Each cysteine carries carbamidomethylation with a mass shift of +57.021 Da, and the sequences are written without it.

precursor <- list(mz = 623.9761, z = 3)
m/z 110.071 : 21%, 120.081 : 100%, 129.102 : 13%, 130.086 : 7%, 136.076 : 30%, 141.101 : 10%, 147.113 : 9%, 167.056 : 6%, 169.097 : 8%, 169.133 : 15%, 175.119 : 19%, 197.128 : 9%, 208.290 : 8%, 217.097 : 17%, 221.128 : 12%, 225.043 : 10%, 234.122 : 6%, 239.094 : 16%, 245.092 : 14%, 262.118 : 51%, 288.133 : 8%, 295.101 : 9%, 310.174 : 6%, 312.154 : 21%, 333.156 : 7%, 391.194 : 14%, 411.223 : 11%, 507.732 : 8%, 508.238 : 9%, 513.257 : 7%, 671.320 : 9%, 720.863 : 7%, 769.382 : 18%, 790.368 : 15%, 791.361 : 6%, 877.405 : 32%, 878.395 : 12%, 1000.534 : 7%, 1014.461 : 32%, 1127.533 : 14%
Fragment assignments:
immonium H	110.071
immonium F	120.081
internal AP-28	141.101
internal AP	169.097
internal PV-28	169.133
y1	175.119
internal PV	197.128
a2	234.122
b2-17	245.092
b2	262.118
internal PVD	312.154
b3	333.156
y3	391.194
internal PVDV	411.223
y9^2	507.732
y9^2 iso1	508.238
y14^3	513.257
y12^2	671.320
y13^2	720.863
y14^2	769.382
y7	790.368
y8	877.405
y9	1014.461
y10	1127.533
Candidate: FNAPVDVLHSGLNDSER (0.99)
Elemental formula: C80H124N24O28
Calculated mass: 1868.9017 Da
Error: +2.6 ppm
Share of listed intensity explained: 72%
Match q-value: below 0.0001
Neutral mass: 1868.906 Da
Residues the ladder does not order: F1-N2, D6-V7, G11-D14, S15-E16

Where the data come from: Proteins were cut into peptides with trypsin. Peptides were fragmented with HCD and the spectra were recorded on Q Exactive.